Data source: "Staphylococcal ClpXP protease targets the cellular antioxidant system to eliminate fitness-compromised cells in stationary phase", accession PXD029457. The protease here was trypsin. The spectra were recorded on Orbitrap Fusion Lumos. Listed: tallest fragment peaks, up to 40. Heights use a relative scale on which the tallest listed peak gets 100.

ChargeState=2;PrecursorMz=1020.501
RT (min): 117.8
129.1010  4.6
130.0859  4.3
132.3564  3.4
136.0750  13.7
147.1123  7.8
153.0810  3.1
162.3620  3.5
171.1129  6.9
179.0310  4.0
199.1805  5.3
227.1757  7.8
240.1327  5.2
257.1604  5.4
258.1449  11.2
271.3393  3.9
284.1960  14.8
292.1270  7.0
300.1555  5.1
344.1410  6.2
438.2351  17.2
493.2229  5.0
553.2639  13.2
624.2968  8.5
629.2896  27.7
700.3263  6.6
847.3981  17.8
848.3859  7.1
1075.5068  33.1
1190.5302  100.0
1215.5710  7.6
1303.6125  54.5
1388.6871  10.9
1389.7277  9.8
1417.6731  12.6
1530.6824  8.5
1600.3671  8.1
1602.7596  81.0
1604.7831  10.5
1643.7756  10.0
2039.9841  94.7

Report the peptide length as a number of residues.
17 residues.

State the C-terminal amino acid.
K (lysine).

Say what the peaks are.
| m/z | ion |
|---|---|
| 147.1123 | y1 |
| 438.2351 | y3 |
| 553.2639 | y4 |
| 624.2968 | y5 |
| 629.2896 | b5 |
| 700.3263 | b6 |
| 847.3981 | b7 |
| 1075.5068 | b9 |
| 1190.5302 | b10 |
| 1303.6125 | b11 |
| 1602.7596 | b14 |
| 129.1010 | y1-H2O |
| 130.0859 | y1-NH3 |
| 257.1604 | y2-H2O |
| 258.1449 | y2-NH3 |
| 2039.9841 | prec |
| 199.1805 | int. II-CO |
| 227.1757 | int. II |
| 292.1270 | int. YQ |
| 300.1555 | int. IAD |
| 136.0750 | Y immonium |

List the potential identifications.
#1 REEVDAFLDDIIADYQK (99%)

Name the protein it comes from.
Cell cycle protein GpsB (gpsB, Q99U42), residues 28 to 44.

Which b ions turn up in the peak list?
b5, b6, b7, b9, b10, b11 and b14.

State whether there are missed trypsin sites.
Count: 1. Location: after R1.